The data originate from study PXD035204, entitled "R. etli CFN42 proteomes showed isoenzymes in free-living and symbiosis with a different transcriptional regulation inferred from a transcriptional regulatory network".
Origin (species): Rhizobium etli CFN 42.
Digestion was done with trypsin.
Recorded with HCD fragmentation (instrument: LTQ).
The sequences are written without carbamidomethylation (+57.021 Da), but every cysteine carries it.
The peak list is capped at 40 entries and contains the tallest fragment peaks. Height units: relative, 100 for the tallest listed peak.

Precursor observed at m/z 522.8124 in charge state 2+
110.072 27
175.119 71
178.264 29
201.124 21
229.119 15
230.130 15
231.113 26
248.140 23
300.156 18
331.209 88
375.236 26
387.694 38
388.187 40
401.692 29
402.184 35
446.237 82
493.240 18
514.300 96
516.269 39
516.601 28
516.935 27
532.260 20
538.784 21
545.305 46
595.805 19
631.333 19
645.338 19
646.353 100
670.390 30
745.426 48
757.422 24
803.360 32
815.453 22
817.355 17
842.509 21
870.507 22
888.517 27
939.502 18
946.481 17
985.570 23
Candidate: RATIVESIR [almost certain]
Modified residues: none; Formula: C44H81N15O14; Monoisotopic mass: 1043.6087 Da; Precursor mass error: +1.4 ppm; Share of listed intensity explained: 24%; Cleavages seen: 4 of 8; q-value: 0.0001; Species: Rhizobium etli; Order not shown by the fragments: A2-E6
Identified fragments: 175.119 is y1 | 375.236 is y3 | 514.300 is p-NH3++ | 670.390 is b6 | 757.422 is b7 | 842.509 is a8 | 870.507 is b8 | 888.517 is y8